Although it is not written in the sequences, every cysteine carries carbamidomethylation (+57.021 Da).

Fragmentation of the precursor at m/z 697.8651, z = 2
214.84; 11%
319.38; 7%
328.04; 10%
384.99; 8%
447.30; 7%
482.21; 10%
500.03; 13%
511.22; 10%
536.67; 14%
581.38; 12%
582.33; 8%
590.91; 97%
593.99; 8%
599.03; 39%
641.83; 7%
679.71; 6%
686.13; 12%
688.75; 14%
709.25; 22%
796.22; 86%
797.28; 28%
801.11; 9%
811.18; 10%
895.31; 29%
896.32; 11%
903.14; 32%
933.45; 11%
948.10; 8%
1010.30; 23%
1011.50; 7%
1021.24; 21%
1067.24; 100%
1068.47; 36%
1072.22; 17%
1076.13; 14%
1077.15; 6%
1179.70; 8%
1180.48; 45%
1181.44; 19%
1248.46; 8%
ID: TLLGDVSDFQTAK [0.99]
Modified residues: none; Elemental formula: C61H99N15O22; Monoisotopic mass: 1393.7089 Da; Error: +4.8 ppm; Bond coverage: 10 of 12; Source protein: 3-oxoacyl-[acyl-carrier-protein] reductase (C8U37_10975, A0A2T5IKF3); Location: 57-69; Stretches of unproven order: T1-L2, T11-A12
Peak identities:
| m/z | ion |
|---|---|
| 1067.24 | y10 |
| 590.91 | y11(2+) |
| 796.22 | y7 |
| 1180.48 | y11 |
| 599.03 | b6 |
| 895.31 | y8 |
| 797.28 | y7 isotope |
| 1010.30 | y9 |
| 709.25 | y6 |
| 1181.44 | y11 isotope |
| 1076.13 | b10 |
| 688.75 | prec-H2O(2+) |
| 500.03 | b5 |
| 686.13 | b7 |
| 896.32 | y8 isotope |
| 214.84 | b2 |
| 328.04 | b3 |
| 482.21 | b5-H2O |
| 801.11 | b8 |
| 384.99 | b4 |
| 593.99 | y5 |
| 948.10 | b9 |
| 1248.46 | b12 |
| 1011.50 | y9 isotope |
| 447.30 | y4 |
| 1077.15 | b10 isotope |

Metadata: Sample from Trichococcus patagoniensis. Sample details: strain: DSM 18806T; material: cells; treatment: growth at 30 °C; extract: French press lysate, in-gel tryptic digest; fraction: gel slice a. Proteins were proteolysed with trypsin. The peptide ions were fragmented by CID; the mass spectrometer was LTQ Orbitrap. Fragment m/z values are accurate only to about 0.5.